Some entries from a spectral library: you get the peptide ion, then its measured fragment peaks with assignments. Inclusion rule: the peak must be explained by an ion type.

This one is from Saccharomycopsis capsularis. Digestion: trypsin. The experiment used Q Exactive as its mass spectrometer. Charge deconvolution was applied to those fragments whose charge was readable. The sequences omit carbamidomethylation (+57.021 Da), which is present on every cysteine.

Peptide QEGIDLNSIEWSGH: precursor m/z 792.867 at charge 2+
156.08;100% y1
300.13;55% y3
486.21;54% y4
110.07;52% H immonium
143.12;49% int(GI-CO)
213.10;45% y2
286.14;43% int(GID)
526.21;33% b5-NH3
615.25;31% y5
258.11;28% b2
929.40;27% y8
241.08;27% b2-NH3
230.11;27% a2
315.13;25% b3
240.10;22% b2-H2O
1157.52;21% y10
525.22;20% b5-H2O
411.19;20% b4-NH3
597.24;20% y5-H2O
229.12;15% int(ID)
1042.49;12% y9
159.09;12% W immonium
297.12;11% b3-H2O
201.12;11% int(SI)
171.11;11% int(GI)
410.20;10% b4-H2O
298.10;9% b3-NH3
912.38;9% y8-NH3
101.07;9% a1
728.33;7% y6
444.20;7% int(NSIE)
195.09;6% y2-H2O
429.21;5% int(IEW)
Confidence: 0.99

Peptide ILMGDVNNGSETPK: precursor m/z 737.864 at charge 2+
199.18;100% a2
227.17;76% b2
846.39;32% y8
1117.51;27% y11
244.17;22% y2
104.05;19% M immonium
304.10;13% int(MGD)
147.11;12% y1
129.10;9% y1-H2O
417.18;9% int(LMGD)
732.34;8% y7
130.09;6% y1-NH3
945.47;5% y9
Confidence: 0.99

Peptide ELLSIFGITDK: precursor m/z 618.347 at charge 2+
215.14;100% a2
680.36;68% y6
243.13;44% b2
880.47;44% y8
363.19;38% y3
120.08;37% F immonium
533.29;34% y5
173.13;24% int(LS-CO)
201.12;23% int(LS)
793.44;22% y7
425.24;21% b4-H2O
147.11;21% y1
129.10;18% y1-H2O
262.14;16% y2
993.56;15% y9
130.09;13% y1-NH3
225.12;12% b2-H2O
338.21;10% b3-H2O
183.11;10% int(LS-H2O)
318.18;8% int(IFG)
102.06;8% a1
476.27;6% y4
296.20;5% int(LLS-H2O)
345.17;5% y3-H2O
143.12;5% int(GI-CO)
405.21;4% int(SIFG)
205.10;4% int(FG)
171.11;4% int(GI)
314.21;3% int(LLS)
356.22;2% b3
Confidence: 0.99